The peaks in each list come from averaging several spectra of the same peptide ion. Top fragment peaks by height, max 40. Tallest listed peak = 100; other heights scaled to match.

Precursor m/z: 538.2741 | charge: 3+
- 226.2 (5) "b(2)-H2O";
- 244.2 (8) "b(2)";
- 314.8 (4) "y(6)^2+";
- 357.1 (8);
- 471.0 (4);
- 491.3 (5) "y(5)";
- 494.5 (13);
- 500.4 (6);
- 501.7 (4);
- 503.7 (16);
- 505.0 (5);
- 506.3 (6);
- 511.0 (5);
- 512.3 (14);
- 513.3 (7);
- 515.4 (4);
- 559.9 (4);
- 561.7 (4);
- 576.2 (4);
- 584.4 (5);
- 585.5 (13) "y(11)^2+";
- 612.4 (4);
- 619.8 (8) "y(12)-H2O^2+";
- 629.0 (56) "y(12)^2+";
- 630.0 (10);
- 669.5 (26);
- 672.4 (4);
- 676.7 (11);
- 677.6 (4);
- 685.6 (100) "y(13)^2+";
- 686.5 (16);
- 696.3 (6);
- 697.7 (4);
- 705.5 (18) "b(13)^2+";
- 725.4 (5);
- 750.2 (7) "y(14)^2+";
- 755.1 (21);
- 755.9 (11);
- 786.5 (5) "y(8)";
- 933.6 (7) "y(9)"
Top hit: NEISHVFSAHSTVGK
Confidence: almost certain
Runners-up: none
Calculated mass: 1611.8005 Da; Matched intensity: 50%; Bonds covered: 9 of 14; Source protein: Probable electron transfer flavoprotein subunit alpha, mitochondrial (SPAC27D7.06, P78790); Stretches of unproven order: H5-V6, S8-A9, S11-V13, G14-K15

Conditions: Sampled organism(s): Schizosaccharomyces pombe. Fragmentation was done with CID. Fragment masses are of low resolution, good to about 0.5 m/z.